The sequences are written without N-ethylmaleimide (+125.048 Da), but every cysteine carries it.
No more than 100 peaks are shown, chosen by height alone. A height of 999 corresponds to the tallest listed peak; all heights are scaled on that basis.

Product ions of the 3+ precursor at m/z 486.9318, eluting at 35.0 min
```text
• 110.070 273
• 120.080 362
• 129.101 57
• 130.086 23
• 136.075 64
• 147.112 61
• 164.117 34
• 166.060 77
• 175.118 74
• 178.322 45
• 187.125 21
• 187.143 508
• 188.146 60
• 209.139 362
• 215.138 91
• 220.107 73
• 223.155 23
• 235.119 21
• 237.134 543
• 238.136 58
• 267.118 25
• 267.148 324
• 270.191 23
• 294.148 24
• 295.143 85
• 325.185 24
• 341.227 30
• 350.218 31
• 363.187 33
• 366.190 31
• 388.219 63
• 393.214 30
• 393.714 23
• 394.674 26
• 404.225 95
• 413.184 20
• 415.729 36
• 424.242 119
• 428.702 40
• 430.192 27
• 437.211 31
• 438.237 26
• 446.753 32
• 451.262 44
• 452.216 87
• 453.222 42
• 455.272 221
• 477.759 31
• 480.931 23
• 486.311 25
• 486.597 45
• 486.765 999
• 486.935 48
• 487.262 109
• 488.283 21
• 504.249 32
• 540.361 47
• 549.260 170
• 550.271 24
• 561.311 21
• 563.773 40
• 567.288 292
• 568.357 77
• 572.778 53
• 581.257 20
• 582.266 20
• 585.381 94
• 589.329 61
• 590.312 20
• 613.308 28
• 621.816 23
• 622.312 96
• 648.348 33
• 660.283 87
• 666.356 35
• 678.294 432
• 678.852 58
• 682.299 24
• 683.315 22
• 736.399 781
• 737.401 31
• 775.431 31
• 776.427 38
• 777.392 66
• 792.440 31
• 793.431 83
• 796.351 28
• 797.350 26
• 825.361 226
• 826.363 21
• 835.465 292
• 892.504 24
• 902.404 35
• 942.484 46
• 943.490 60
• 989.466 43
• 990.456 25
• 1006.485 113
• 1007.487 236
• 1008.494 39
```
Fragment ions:
* 567.288 = y4
* 455.272 = b4
* 404.225 = y3
* 793.431 = b7
* 568.357 = b5
* 175.118 = y1
* 777.392 = y6
* 136.075 = Y immonium
* 388.219 = b7-H2O^2+
* 540.361 = a5
* 666.356 = y5
* 648.348 = y5-H2O
* 446.753 = b8^2+
* 437.211 = y7-H2O^2+
* 341.227 = b3
* 438.237 = b8-NH3^2+
* 892.504 = b8
* 480.931 = parent-H2O^3+
* 270.191 = b2
Candidate: RIANINQ[-17.0265]VYTQR
Assignment confidence: 0.75
Alternative assignments: RIANIN[-17.0265]QVYTQR (0.15)
Positional isomers that this scan does not fully resolve.
Measured neutral mass: 1457.774 Da

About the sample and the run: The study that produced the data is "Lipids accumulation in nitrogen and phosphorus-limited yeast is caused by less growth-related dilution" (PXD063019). Species listed for the study: Yarrowia lipolytica and Rhodotorula toruloides. Conditions of this sample: strain: IFO0880; material: cells; method: label-free data-dependent acquisition, Orbitrap Fusion Lumos. Enzymatic digestion was performed using trypsin. Peptide fragmentation: HCD.